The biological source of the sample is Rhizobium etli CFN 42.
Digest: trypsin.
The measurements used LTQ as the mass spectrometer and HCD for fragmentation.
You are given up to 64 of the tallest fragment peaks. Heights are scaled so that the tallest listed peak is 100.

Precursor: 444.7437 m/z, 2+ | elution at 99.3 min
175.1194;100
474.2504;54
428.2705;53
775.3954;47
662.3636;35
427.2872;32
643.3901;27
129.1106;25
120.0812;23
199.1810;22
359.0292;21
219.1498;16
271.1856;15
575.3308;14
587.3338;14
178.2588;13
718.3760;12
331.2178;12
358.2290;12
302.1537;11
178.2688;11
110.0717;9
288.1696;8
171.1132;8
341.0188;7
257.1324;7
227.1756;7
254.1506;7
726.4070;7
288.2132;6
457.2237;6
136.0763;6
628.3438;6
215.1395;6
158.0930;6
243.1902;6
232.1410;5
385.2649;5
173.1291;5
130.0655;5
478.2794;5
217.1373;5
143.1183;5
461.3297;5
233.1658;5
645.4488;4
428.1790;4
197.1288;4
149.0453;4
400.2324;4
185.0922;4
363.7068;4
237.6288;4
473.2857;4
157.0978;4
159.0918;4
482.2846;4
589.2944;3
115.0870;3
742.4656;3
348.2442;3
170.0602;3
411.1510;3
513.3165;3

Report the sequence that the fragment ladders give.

The neutral mass calculated from the precursor m/z 444.7437 and charge 2+ is 887.473 Da.

Starting from water plus a proton (19.018), the y series reads from the C-terminus:
y1 175.1194: +156.1016 = R
y 474.2504: +299.1310 = a stretch that the mass alone does not identify
y 587.3338: +113.0834 = L/I
y 718.3760: +131.0422 = M
y 775.3954: +57.0194 = G
Gap between the last y ion and the whole peptide (MH+): 113.08 = L/I

b series, N-terminal residue first, counted from a proton (1.007):
b2 171.1132: +170.1059 = a gap that may be A + V, or G + L/I (this step gives no order)
b3 302.1537: +131.0405 = M

Reading, N- to C-terminus: LGML[299.1310 Da]R (unresolved stretches are given as masses). L is written for L/I.

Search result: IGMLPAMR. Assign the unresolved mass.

PAM accounts for the 299.1310 gap (calc. 299.130).
The peptide's calculated mass is 887.472 Da.

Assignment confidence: confident
Annotation: 143.1183 -> a2, 158.0930 -> y1-NH3, 171.1132 -> b2, 175.1194 -> y1, 237.6288 -> y4 2+, 302.1537 -> b3, 457.2237 -> y4-NH3, 474.2504 -> y4, 587.3338 -> y5, 718.3760 -> y6, 775.3954 -> y7